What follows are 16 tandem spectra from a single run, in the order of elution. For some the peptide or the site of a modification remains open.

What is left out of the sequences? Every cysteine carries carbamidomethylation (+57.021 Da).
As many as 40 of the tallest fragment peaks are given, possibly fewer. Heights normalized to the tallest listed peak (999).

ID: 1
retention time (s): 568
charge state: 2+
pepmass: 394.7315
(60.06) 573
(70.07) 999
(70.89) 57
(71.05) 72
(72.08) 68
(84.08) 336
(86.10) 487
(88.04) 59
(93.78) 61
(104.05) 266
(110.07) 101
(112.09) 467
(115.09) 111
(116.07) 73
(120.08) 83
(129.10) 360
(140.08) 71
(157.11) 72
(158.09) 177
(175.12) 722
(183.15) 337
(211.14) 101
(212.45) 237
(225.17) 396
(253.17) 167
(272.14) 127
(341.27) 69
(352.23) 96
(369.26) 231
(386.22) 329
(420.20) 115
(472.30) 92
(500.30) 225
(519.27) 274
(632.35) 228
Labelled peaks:
175.12	y1
632.35	y6
157.11	y1-H2O
158.09	y1-NH3
386.22	precursor-NH3^2+
72.08	immonium V
104.05	immonium M
112.09	immonium R-NH3
Peptide matches:
* RGVAMVR (prob. 55%)
* other (prob. 45%)

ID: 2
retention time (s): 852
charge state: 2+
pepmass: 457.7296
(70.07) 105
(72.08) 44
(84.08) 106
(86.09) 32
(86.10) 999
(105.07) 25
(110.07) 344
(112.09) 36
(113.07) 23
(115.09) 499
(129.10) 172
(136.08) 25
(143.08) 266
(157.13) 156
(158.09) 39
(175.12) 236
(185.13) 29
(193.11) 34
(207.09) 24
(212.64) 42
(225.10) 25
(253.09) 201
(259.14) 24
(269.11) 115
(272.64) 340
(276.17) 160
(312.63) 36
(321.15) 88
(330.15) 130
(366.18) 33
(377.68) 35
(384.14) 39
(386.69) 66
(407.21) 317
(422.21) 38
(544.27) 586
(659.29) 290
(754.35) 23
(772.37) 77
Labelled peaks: nothing assigned
Peptide matches: unknown

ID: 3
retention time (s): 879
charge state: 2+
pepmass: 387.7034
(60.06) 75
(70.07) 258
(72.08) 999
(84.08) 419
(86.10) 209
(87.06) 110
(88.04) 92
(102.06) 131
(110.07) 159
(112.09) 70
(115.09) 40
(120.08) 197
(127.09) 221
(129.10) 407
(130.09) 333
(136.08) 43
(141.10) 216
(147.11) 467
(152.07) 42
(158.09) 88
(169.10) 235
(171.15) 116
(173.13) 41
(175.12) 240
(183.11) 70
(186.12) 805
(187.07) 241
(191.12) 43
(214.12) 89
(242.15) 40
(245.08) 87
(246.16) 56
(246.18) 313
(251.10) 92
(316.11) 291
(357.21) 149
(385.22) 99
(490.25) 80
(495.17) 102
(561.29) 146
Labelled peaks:
147.11	y1
246.18	y2
490.25	y4
561.29	y5
214.12	b2
129.10	y1-H2O
130.09	y1-NH3
357.21	y3-H2O
87.06	a1
186.12	a2
187.07	AD internal
245.08	DE internal
316.11	ADE internal
72.08	immonium V
84.08	immonium K-NH3
88.04	immonium D
102.06	immonium E
Peptide matches:
* NVADEVK (prob. 55%)
* other (prob. 45%)

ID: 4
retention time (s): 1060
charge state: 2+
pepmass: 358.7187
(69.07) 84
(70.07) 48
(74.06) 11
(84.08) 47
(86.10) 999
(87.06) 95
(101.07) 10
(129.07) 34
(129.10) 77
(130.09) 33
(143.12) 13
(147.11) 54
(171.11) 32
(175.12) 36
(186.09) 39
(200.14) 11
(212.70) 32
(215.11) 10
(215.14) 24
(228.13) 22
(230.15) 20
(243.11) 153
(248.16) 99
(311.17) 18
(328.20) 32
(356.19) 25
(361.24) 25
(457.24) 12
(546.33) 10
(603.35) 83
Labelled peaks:
147.11	y1
361.24	y3
129.07	b2
243.11	b3
356.19	b4
457.24	b5
129.10	y1-H2O
130.09	y1-NH3
101.07	a2
215.11	a3
328.20	a4
186.09	AN internal
200.14	NI-CO internal
215.14	IT internal
228.13	NI internal
74.06	immonium T
84.08	immonium K-NH3
86.10	immonium L/I
87.06	immonium N
Peptide matches:
* GANITIK (prob. 60%)
* AANVITK (prob. 5%)
* other (prob. 35%)
More than one peptide fits the precursor and some of the fragments.

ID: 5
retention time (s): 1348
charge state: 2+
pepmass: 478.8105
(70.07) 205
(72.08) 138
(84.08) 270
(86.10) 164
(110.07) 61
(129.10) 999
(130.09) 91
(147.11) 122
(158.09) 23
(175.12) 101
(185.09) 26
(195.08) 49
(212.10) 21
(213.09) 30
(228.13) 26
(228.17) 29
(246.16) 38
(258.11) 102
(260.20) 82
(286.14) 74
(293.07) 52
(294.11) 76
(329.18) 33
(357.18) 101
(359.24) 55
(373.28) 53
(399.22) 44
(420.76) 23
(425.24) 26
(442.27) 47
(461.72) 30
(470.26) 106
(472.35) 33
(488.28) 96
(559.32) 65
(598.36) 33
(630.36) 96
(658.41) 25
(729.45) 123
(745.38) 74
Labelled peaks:
147.11	y1
260.20	y2
373.28	y3
228.13	b2
329.18	b3
442.27	b4
129.10	y1-H2O
130.09	y1-NH3
425.24	b4-NH3
84.08	immonium K-NH3
86.10	immonium L/I
Peptide matches:
* INTLAALIK (prob. 90%)
Error: -0.2 ppm
Probable co-eluting peptide: NPDAAELAR/2 at m/z 478.74, with y1 175.12, b2 212.10, y2 246.16, y3 359.24, y4 488.28, y5 559.32, y6 630.36, y7 745.38

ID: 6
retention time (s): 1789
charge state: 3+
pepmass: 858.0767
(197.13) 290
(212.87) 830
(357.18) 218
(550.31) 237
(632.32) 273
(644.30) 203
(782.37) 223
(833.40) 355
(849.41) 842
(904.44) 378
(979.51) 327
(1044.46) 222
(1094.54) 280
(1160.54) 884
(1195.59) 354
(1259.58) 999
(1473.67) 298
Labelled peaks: nothing assigned
Peptide matches: unidentified

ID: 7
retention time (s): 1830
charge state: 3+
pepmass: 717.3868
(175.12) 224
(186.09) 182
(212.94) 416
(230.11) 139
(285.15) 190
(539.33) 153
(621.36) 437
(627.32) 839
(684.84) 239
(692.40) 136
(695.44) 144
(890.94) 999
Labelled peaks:
175.12	y1
539.33	y5
695.44	y6
627.32	y12^2+
684.84	y13^2+
890.94	y17^2+
Peptide matches:
* IKKPSLDDMGPGTDRPVPAR (prob. 90%)
Error: +3.3 ppm

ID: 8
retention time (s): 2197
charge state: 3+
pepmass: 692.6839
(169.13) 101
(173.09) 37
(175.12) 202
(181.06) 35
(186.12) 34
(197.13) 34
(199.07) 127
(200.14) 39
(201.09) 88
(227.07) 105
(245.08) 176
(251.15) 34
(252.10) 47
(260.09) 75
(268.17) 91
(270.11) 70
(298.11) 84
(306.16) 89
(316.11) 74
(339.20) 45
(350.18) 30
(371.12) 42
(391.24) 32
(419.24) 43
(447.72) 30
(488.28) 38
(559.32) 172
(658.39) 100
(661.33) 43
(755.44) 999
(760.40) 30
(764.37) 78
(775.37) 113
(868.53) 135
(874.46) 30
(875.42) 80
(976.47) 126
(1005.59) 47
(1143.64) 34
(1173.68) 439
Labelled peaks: nothing assigned
Peptide matches: none found

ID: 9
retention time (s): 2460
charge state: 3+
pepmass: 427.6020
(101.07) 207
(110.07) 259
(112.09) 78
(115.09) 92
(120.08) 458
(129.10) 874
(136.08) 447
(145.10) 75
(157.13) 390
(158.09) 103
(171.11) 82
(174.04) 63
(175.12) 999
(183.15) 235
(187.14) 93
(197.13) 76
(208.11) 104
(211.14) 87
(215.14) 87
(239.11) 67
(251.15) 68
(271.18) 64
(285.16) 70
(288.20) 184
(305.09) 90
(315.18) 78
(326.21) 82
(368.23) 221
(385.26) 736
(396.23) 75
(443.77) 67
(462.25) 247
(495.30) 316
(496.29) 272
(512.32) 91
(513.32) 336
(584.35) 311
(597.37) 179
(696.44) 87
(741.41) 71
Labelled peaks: nothing assigned
Peptide matches: none found

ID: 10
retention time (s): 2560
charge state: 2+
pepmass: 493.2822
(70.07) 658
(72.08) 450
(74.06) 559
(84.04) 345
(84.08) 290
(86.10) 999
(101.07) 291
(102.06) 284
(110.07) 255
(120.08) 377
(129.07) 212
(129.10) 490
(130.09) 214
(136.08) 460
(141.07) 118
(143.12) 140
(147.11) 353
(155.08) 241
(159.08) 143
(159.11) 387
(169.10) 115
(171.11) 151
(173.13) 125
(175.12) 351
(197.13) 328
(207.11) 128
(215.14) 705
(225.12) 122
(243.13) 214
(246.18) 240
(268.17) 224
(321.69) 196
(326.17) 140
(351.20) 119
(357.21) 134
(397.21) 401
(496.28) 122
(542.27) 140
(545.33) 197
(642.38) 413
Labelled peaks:
147.11	y1
246.18	y2
545.33	y5
642.38	y6
321.69	y6^2+
243.13	b2
129.10	y1-H2O
130.09	y1-NH3
357.21	y3-H2O
225.12	b2-H2O
326.17	b3-H2O
102.06	a1
215.14	a2
143.12	GL-CO internal
155.08	PG internal
171.11	GL internal
268.17	PGL internal
397.21	PGLE internal
496.28	PGLEV internal
70.07	immonium P
72.08	immonium V
74.06	immonium T
84.04	immonium E-H2O
84.08	immonium K-NH3
86.10	immonium L/I
Peptide matches:
* ELTPGLEVK (prob. 85%)
* other (prob. 15%)
Error: +0.7 ppm

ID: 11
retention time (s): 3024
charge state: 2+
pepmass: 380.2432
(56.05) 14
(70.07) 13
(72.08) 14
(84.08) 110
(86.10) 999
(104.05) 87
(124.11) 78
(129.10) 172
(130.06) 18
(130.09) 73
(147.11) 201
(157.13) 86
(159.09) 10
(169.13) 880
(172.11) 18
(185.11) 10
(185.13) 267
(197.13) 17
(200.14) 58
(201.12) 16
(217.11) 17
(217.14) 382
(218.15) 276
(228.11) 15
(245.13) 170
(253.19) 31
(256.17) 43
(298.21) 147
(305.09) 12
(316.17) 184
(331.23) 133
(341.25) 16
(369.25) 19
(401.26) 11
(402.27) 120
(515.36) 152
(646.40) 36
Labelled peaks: nothing assigned
Peptide matches: none found

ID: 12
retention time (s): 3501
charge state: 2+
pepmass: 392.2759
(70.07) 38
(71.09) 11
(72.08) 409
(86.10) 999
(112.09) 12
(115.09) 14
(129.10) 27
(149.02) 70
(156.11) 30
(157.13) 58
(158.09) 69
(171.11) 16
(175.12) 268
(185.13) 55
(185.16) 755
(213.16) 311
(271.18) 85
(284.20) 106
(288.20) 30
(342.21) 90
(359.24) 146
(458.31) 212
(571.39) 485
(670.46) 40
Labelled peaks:
175.12	y1
288.20	y2
359.24	y3
571.39	y5
670.46	y6
213.16	b2
158.09	y1-NH3
271.18	y2-NH3
342.21	y3-NH3
185.16	a2
157.13	LA-CO internal
185.13	LA internal
284.20	VLA internal
72.08	immonium V
86.10	immonium L/I
112.09	immonium R-NH3
Peptide matches:
* IVVLALR (prob. 85%)
* other (prob. 15%)
Error: -0.7 ppm

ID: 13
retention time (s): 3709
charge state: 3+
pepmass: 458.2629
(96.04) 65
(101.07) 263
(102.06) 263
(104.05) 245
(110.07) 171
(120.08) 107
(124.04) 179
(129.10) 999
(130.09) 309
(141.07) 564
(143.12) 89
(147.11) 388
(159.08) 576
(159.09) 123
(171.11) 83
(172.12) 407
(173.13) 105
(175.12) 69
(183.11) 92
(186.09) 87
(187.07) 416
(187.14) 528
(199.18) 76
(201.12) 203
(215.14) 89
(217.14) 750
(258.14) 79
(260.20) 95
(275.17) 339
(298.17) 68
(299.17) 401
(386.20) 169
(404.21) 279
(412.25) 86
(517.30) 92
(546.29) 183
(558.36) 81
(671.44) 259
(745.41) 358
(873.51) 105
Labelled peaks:
147.11	y1
275.17	y3
404.21	y4
517.30	y5
745.41	y7
873.51	y8
187.07	b2
129.10	y1-H2O
130.09	y1-NH3
201.12	y2-NH3
386.20	y4-H2O
159.08	a2
258.14	a3
102.06	immonium E
Peptide matches:
* GEVTIKDLIEGAK (prob. 95%)
Error: +4.3 ppm

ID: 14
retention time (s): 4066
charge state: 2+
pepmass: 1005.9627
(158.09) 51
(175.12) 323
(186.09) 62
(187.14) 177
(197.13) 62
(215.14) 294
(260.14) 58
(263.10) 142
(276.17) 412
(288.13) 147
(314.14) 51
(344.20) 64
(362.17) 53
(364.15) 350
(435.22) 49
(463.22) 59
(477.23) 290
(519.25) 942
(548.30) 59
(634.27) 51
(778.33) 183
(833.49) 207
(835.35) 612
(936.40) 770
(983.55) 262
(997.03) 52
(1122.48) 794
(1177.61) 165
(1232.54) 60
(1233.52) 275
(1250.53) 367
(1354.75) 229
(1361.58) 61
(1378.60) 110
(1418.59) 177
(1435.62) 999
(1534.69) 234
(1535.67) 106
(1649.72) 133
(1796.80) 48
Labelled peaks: nothing assigned
Peptide matches: unassigned

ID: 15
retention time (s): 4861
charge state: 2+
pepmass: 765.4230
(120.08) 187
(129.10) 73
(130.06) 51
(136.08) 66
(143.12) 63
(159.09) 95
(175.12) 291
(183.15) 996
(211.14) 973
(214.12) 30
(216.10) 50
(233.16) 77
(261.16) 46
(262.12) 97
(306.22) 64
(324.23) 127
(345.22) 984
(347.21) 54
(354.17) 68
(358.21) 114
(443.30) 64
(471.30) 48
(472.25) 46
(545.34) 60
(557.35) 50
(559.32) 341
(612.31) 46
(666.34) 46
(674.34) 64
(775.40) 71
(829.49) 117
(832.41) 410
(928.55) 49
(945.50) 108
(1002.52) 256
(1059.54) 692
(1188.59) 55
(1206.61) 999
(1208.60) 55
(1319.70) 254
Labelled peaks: nothing assigned
Peptide matches: unidentified

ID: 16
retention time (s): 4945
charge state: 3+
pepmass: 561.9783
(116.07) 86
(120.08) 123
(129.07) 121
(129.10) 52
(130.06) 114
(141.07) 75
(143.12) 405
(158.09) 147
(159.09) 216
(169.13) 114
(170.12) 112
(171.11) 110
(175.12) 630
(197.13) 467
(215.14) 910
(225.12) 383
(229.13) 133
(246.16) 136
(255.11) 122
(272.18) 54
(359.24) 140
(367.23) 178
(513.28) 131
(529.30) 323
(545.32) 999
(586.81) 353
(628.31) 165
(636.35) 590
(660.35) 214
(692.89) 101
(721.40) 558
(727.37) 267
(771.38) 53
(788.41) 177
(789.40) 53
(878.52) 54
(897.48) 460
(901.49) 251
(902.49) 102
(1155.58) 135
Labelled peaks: nothing assigned
Peptide matches: no reliable match

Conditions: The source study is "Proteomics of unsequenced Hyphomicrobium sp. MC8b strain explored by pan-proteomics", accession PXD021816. The material is from Hyphomicrobium sp. MC8b. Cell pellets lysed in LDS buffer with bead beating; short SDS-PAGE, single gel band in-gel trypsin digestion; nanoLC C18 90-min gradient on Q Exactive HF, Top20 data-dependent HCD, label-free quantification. The proteins underwent trypsin digestion. Spectrometer: Q Exactive HF.